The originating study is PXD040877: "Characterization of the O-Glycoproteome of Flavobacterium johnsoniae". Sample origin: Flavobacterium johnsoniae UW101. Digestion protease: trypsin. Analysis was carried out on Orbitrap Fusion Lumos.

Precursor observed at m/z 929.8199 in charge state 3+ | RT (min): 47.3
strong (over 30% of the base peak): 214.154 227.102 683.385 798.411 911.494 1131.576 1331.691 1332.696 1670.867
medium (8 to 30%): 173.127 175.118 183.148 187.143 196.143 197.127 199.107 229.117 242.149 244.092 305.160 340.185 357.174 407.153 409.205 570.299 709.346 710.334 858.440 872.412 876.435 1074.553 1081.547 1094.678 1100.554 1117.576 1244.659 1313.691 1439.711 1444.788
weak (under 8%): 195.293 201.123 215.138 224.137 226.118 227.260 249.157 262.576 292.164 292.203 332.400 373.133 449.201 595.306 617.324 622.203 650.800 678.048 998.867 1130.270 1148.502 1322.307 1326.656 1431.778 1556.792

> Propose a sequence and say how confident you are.
QILENEYKVPEISLGYLDITFFR
Probability: 99%
Alternative assignments: nothing close

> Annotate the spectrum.
175.12: y1 +R
570.30: y4 +TFF
683.39: y5 +I
798.41: y6 +D
911.49: y7 +L
1074.55: y8 +Y
1131.58: y9 +G
1244.66: y10 +L
1331.69: y11 +S
1444.79: y12 +I
1670.87: y14 +PE
242.15: b2 +QI
1117.58: b9
305.16: y2-NH3
1313.69: y11-H2O
1556.79: y13-NH3
224.14: b2-H2O
709.35: b6-H2O
710.33: b6-NH3
872.41: b7-H2O
1100.55: b9-NH3
1326.66: b11-NH3
214.15: a2
173.13: IS-CO internal
187.14: IT-CO internal
197.13: VP internal
199.11: PE-CO internal
201.12: IS internal
215.14: IT internal
227.10: PE internal
229.12: LD internal
244.09: EN internal
292.16: YK internal
340.19: PEI internal
357.17: LEN internal
373.13: ENE internal
407.15: NEY internal
449.20: GYLD internal
1332.70: y11 isotope

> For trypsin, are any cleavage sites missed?
The sequence shows 1: after K8.

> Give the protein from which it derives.
Phosphoribosyltransferase (Fjoh_4547, A5FB68), residues 51 to 73.

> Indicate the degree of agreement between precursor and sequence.
Against the calculated m/z of 929.8250, the error is -5.5 ppm.

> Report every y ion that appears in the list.
y1, y4, y5, y6, y7, y8, y9, y10, y11, y12 and y14.